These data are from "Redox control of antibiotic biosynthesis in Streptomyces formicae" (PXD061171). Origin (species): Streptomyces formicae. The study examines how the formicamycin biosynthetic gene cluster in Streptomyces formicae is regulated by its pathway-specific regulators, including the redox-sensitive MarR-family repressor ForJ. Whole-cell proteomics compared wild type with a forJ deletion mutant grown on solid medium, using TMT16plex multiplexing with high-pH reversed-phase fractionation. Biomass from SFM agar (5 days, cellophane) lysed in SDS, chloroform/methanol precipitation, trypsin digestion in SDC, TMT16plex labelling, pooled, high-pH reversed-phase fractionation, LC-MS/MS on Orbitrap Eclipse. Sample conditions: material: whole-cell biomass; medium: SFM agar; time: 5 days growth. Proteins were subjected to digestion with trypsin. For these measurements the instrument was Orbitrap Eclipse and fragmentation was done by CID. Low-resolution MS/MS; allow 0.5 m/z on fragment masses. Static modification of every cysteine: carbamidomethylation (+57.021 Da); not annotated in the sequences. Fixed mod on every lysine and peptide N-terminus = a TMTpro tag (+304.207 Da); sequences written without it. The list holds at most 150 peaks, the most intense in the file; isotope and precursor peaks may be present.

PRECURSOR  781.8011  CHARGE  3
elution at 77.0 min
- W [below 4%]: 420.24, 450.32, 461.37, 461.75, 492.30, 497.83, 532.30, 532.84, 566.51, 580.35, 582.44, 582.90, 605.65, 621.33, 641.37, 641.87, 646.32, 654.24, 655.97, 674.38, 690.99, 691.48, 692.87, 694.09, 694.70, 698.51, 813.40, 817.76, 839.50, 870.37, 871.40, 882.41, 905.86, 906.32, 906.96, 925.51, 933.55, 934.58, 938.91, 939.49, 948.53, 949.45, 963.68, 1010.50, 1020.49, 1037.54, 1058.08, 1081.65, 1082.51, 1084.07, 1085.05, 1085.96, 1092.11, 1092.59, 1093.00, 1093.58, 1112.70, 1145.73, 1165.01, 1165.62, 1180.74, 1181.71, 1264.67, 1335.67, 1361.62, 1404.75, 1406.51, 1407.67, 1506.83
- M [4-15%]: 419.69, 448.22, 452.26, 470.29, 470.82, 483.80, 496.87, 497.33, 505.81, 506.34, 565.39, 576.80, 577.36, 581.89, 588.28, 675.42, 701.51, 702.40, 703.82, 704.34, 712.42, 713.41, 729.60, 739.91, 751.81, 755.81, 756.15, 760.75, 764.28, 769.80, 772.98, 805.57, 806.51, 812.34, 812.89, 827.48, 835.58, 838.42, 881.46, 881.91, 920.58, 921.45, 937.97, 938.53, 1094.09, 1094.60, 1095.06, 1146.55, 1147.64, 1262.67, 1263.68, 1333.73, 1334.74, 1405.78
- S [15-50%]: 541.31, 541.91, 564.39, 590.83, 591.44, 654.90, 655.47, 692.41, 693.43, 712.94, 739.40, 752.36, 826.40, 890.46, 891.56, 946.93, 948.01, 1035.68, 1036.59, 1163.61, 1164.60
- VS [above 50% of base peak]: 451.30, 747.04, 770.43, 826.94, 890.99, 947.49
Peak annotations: 451.30 is y1+, 564.39 is y2+, 692.41 is y3+, 805.57 is y4+, 920.58 is y5+, 1035.68 is y6+, 1163.61 is y7+, 1262.67 is y8+, 1333.73 is y9+, 1404.75 is y10+, 701.51 is b4+, 470.29 is b6++, 505.81 is b7++, 1081.65 is b8+, 541.31 is b8++, 1180.74 is b9+, 590.83 is b9++, 654.90 is b10++, 712.42 is b11++, 769.80 is b12++, 826.94 is b13++, 890.99 is b14++, 947.49 is b15++, 452.26 is y1+ isotope, 565.39 is y2+ isotope, 702.40 is b4+ isotope, 806.51 is y4+ isotope, 921.45 is y5+ isotope, 1036.59 is y6+ isotope, 1164.60 is y7+ isotope, 1334.74 is y9+ isotope
Candidate sequences:
- ALVLHTAAVQDDIQIK | secure, 99%
PTMs: only the fixed ones; Formula: C93[13C]14H181N23[15N]4O30; Mass error: -0.2 ppm; Matched intensity: 43%; Bonds covered: 11 of 15; Order taken from the database: A1-L4, H5-T6